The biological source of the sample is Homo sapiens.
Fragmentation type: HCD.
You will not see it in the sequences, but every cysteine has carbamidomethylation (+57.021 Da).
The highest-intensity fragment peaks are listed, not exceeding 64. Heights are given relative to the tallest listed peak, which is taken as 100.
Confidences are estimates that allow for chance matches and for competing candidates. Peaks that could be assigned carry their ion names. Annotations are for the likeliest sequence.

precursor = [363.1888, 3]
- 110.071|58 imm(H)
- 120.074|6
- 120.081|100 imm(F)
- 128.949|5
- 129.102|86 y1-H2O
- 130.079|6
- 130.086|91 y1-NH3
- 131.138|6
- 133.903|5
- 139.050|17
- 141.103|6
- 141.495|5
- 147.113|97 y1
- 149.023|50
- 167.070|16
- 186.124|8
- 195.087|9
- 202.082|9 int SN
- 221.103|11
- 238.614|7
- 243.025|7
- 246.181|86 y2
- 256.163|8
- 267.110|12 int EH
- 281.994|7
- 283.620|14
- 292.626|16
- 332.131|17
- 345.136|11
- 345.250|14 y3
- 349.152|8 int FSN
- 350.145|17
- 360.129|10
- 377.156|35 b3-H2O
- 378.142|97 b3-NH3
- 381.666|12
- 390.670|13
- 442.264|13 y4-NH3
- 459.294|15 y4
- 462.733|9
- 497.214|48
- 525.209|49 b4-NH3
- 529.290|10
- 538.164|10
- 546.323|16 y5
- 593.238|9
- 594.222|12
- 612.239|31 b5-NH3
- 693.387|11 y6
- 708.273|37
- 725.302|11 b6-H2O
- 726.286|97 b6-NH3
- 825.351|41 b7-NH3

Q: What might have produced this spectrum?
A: QEHFSNVVK, probability 0.99